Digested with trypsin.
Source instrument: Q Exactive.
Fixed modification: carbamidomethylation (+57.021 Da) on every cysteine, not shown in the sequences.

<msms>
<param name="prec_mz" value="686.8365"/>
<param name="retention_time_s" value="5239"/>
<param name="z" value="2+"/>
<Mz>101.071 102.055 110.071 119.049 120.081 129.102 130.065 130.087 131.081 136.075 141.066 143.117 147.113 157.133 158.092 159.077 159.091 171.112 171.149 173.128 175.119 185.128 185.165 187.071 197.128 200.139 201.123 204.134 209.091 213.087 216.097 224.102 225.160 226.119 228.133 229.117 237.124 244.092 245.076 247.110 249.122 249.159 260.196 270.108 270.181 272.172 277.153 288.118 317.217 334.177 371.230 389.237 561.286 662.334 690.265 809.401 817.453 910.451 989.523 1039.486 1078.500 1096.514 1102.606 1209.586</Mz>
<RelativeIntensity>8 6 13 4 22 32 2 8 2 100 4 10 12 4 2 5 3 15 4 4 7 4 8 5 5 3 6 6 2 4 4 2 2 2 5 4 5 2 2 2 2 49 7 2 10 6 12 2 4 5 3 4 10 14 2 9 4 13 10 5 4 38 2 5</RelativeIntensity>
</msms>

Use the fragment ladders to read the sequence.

Precursor m/z 686.8365 at 2+ works out to 1371.658 Da neutral mass.

We read the y series from the C-terminus, starting from water plus a proton (19.018):
y1 147.113: +128.095 = K
y2 260.196: +113.083 = L/I
y3 389.237: +129.041 = E
y5 561.286: +172.049 = tentatively D + G, order unknown
y6 662.334: +101.048 = T
y7 809.401: +147.067 = F
y8 910.451: +101.050 = T
y9 1039.486: +129.035 = E
y10 1096.514: +57.028 = G
y11 1209.586: +113.072 = L/I
Taking the last y ion from MH+ leaves 163.08 = Y

Stepping through the b ions from the N-terminus, beginning from a proton (1.007):
b2 277.153: +276.146 = tentatively L/I + Y, order unknown
b3 334.177: +57.024 = G

These steps get as far as YLGETFT[172.049]ELK, leaving the gaps open. I and L are not distinguished.

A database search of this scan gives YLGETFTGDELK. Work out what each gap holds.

172.049: GD, 172.048 by calculation
The peptide's calculated mass is 1371.656 Da.

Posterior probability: 0.99
Interpreted peaks: {"imm(E)": 102.06, "imm(F)": 120.08, "y1-H2O": 129.10, "y1-NH3": 130.09, "internal-TG-CO": 131.08, "imm(Y)": 136.08, "internal-TG-H2O": 141.07, "internal-LG-CO": 143.12, "y1": 147.11, "internal-TG": 159.08, "internal-LG": 171.11, "internal-GE": 187.07, "internal-DE": 245.08, "internal-TF": 249.12, "a2": 249.16, "y2": 260.20, "internal-GET-H2O": 270.11, "b2": 277.15, "internal-GET": 288.12, "b3": 334.18, "y3-H2O": 371.23, "y3": 389.24, "y5": 561.29, "y6": 662.33, "y7": 809.40, "y8": 910.45, "y9": 1039.49, "y10-H2O": 1078.50, "y10": 1096.51, "y11": 1209.59}